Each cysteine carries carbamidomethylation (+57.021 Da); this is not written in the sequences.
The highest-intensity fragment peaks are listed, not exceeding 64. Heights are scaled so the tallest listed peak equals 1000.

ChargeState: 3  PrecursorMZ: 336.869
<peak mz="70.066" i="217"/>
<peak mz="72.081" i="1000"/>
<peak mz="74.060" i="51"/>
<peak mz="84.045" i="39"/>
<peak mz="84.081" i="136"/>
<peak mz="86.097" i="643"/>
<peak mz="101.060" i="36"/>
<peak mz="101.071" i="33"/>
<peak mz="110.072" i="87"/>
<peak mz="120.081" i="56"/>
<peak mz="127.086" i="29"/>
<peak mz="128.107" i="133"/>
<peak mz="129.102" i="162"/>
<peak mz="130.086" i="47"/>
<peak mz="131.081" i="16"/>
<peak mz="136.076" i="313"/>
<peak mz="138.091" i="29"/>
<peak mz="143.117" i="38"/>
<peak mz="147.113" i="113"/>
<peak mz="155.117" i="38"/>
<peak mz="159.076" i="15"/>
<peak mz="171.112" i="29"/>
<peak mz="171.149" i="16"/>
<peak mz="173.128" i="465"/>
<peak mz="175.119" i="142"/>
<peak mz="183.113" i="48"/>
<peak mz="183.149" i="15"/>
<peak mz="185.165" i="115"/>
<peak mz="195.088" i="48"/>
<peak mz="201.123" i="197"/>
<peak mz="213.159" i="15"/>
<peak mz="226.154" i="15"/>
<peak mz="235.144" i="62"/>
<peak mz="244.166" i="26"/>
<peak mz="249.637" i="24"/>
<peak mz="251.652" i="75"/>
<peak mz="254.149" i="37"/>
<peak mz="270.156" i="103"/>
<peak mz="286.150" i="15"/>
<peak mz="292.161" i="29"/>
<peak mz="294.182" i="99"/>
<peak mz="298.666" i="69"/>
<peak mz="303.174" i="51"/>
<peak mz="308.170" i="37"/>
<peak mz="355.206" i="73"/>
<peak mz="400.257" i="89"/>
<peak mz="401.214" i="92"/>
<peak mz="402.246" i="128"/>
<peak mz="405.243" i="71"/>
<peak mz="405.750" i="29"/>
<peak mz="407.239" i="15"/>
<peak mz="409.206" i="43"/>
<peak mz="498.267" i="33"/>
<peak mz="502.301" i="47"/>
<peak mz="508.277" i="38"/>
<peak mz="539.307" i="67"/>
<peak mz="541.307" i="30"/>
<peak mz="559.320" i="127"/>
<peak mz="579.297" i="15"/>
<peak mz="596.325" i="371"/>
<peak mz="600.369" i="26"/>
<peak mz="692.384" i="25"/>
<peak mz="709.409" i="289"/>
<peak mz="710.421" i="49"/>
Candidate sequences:
1. VTVLGHVQR, confident
PTMs: none | Molecular formula: C44H77N15O12 | Calculated mass: 1007.5876 Da | Cleavages seen: 7 of 8 | Neutral mass: 1007.585 Da
Assignments:
<peak mz="70.066" i="217"/> <?>
<peak mz="72.081" i="1000"/> <imm V>
<peak mz="74.060" i="51"/> <imm T>
<peak mz="84.045" i="39"/> <imm Q-NH3>
<peak mz="84.081" i="136"/> <?>
<peak mz="86.097" i="643"/> <imm L/I>
<peak mz="101.060" i="36"/> <?>
<peak mz="101.071" i="33"/> <imm Q>
<peak mz="110.072" i="87"/> <imm H>
<peak mz="120.081" i="56"/> <?>
<peak mz="127.086" i="29"/> <?>
<peak mz="128.107" i="133"/> <?>
<peak mz="129.102" i="162"/> <?>
<peak mz="130.086" i="47"/> <?>
<peak mz="131.081" i="16"/> <?>
<peak mz="136.076" i="313"/> <?>
<peak mz="138.091" i="29"/> <?>
<peak mz="143.117" i="38"/> <internal LG-CO>
<peak mz="147.113" i="113"/> <?>
<peak mz="155.117" i="38"/> <?>
<peak mz="159.076" i="15"/> <?>
<peak mz="171.112" i="29"/> <internal LG>
<peak mz="171.149" i="16"/> <?>
<peak mz="173.128" i="465"/> <a2+>
<peak mz="175.119" i="142"/> <y1+>
<peak mz="183.113" i="48"/> <b2-H2O+>
<peak mz="183.149" i="15"/> <?>
<peak mz="185.165" i="115"/> <internal VL-CO>
<peak mz="195.088" i="48"/> <internal GH>
<peak mz="201.123" i="197"/> <b2+>
<peak mz="213.159" i="15"/> <internal VL>
<peak mz="226.154" i="15"/> <?>
<peak mz="235.144" i="62"/> <?>
<peak mz="244.166" i="26"/> <?>
<peak mz="249.637" i="24"/> <?>
<peak mz="251.652" i="75"/> <?>
<peak mz="254.149" i="37"/> <?>
<peak mz="270.156" i="103"/> <y4++>
<peak mz="286.150" i="15"/> <y2-NH3+>
<peak mz="292.161" i="29"/> <?>
<peak mz="294.182" i="99"/> <?>
<peak mz="298.666" i="69"/> <y5++>
<peak mz="303.174" i="51"/> <y2+>
<peak mz="308.170" i="37"/> <internal LGH>
<peak mz="355.206" i="73"/> <y6++>
<peak mz="400.257" i="89"/> <?>
<peak mz="401.214" i="92"/> <?>
<peak mz="402.246" i="128"/> <y3+>
<peak mz="405.243" i="71"/> <?>
<peak mz="405.750" i="29"/> <?>
<peak mz="407.239" i="15"/> <internal VLGH>
<peak mz="409.206" i="43"/> <?>
<peak mz="498.267" i="33"/> <?>
<peak mz="502.301" i="47"/> <?>
<peak mz="508.277" i="38"/> <?>
<peak mz="539.307" i="67"/> <y4+>
<peak mz="541.307" i="30"/> <?>
<peak mz="559.320" i="127"/> <?>
<peak mz="579.297" i="15"/> <y5-NH3+>
<peak mz="596.325" i="371"/> <y5+>
<peak mz="600.369" i="26"/> <?>
<peak mz="692.384" i="25"/> <y6-NH3+>
<peak mz="709.409" i="289"/> <y6+>
<peak mz="710.421" i="49"/> <?>

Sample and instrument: Protein digestion was performed with trypsin. Tandem mass spectra were obtained on Q Exactive Plus.